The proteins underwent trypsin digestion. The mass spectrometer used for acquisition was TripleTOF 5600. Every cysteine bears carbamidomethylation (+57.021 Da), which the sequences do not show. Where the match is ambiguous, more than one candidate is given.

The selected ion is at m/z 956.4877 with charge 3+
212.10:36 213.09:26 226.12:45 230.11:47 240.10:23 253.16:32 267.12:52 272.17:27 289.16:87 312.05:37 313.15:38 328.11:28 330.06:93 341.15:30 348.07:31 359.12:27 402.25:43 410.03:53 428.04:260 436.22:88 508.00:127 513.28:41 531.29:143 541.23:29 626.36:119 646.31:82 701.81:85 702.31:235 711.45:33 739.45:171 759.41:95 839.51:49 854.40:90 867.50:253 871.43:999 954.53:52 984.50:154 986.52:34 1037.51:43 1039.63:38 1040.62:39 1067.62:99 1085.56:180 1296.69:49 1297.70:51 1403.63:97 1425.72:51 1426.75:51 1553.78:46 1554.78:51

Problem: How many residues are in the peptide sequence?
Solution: The peptide is 24 residues long.

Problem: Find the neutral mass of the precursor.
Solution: With 1.00728 as the proton mass, (m/z − 1.00728) × 3 = 2866.441 Da.

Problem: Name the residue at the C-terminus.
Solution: Arginine, written R.

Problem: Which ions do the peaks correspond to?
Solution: internal QT-H2O 212.10 | internal PQ 226.12 | internal QT 230.11 | b2-NH3 253.16 | y2 289.16 | internal PQD 341.15 | internal NDE 359.12 | y3 402.25 | y7^2+ 436.22 | b4 513.28 | y4 531.29 | b5 626.36 | y5 646.31 | a6 711.45 | b6 739.45 | a7 839.51 | y7-NH3 854.40 | b7 867.50 | y7 871.43 | b8 954.53 | y8 984.50 | a9 1039.63 | b9 1067.62 | y9 1085.56 | b11 1296.69 | b11 isotope 1297.70 | b12 1425.72 | b13 1553.78 | b13 isotope 1554.78

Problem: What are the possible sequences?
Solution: RLENLLQSINDEQTQTLPQDELNR, almost certain

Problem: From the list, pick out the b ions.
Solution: b4, b5, b6, b7, b8, b9, b11, b12 and b13.

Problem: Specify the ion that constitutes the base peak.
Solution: You are looking at y7 at m/z 871.43, which corresponds to the last 7 residues (PQDELNR), charge 1+.

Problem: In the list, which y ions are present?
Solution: y2, y3, y4, y5, y7, y8 and y9.

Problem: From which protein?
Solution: Bifunctional glutamine synthetase adenylyltransferase/adenylyl-removing enzyme (glnE, A6TE32), residues 379 to 402.